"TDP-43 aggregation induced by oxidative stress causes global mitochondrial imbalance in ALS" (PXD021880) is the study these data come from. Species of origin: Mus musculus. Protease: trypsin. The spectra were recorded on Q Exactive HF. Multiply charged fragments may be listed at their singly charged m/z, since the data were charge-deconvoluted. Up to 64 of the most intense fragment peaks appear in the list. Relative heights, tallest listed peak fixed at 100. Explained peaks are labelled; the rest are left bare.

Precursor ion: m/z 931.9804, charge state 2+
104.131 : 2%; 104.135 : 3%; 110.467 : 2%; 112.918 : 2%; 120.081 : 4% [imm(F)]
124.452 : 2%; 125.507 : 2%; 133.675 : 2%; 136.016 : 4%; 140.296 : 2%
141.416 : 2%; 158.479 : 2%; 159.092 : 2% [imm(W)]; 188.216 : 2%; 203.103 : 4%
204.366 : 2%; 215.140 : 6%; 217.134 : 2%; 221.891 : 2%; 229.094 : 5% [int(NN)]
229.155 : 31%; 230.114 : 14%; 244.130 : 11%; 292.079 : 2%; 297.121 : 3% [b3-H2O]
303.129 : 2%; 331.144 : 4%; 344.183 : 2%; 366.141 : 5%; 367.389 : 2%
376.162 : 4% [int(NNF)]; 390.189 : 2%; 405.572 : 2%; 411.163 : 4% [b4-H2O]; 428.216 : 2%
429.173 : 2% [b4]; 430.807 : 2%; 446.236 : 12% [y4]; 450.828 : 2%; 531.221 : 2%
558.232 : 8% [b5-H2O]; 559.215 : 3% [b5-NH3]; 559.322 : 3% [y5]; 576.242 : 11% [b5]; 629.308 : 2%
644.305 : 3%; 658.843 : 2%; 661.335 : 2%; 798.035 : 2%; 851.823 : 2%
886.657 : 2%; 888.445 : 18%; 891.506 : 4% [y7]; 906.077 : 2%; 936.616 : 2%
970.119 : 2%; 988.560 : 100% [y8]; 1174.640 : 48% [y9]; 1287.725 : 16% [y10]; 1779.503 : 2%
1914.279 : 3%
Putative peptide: EANNFLWPFK(cam)LSSPR (75%)
Observed mass: 1861.946 Da